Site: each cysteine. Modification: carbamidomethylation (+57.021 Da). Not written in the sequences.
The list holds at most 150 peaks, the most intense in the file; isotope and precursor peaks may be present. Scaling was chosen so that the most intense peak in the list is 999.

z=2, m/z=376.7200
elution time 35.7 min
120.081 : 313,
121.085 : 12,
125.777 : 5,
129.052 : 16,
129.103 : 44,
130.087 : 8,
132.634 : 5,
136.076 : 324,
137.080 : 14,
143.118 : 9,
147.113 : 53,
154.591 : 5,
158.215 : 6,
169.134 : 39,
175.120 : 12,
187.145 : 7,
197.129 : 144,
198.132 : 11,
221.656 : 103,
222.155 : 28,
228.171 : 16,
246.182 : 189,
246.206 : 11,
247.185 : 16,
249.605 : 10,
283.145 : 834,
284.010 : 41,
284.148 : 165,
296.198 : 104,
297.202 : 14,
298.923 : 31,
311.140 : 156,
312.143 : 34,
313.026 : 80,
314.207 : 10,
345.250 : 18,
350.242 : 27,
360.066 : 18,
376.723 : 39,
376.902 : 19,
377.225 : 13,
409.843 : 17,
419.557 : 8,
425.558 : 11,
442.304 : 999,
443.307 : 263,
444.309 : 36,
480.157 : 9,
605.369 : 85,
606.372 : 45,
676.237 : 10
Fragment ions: y1 +K 147.113; y2 +V 246.182; y3 +V 345.250; y4 +P 442.304; y4^2 221.656; y5 +Y 605.369; b2 +FY 311.140; y1-18 129.103; y1-17 130.087; y2-18 228.171; a2 283.145; prec^2 376.723; internal PV-28 169.134; internal PV 197.129; internal PVV 296.198; imm. F 120.081; imm. Y 136.076; imm. F isotope 121.085; imm. Y isotope 137.080; internal PV isotope 198.132; y4^2 isotope 222.155; y2 isotope 247.185; a2 isotope 284.148; internal PVV isotope 297.202; b2 isotope 312.143; prec^2 isotope 377.225; y4 isotope 443.307; y4 2nd isotope 444.309; y5 isotope 606.372
Top hit: FYPVVK (prob. 0.99)
Molecular formula: C39H57N7O8 | Mass error: -1.9 ppm | Share of listed intensity explained: 92%

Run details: The sample is from Homo sapiens. Fragmented using HCD.